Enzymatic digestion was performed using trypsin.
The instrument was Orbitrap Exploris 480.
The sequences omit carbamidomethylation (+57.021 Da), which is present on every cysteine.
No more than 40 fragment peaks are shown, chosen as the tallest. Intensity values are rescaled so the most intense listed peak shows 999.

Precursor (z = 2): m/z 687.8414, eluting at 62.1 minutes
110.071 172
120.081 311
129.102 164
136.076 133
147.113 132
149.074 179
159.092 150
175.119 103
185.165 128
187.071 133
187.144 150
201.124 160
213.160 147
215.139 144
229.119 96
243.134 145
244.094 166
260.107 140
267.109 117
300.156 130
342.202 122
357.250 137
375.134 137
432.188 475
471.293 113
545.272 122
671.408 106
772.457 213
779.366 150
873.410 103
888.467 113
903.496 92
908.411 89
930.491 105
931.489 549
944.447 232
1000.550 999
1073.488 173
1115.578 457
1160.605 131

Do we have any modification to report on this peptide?
Nope.

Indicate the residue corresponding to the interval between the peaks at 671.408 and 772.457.
The residue matching the gap of 101.049 is threonine (T), residue mass 101.048.

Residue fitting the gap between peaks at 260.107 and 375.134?
The gap equals 115.027 and corresponds to aspartate (D), which has a residue mass of 115.027.

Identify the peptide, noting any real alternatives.
MQDPMTSLNPLK 99%

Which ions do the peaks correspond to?
147.113 y1, 357.250 y3, 471.293 y4, 671.408 y6, 772.457 y7, 903.496 y8, 1000.550 y9, 1115.578 y10, 260.107 b2, 375.134 b3, 129.102 y1-H2O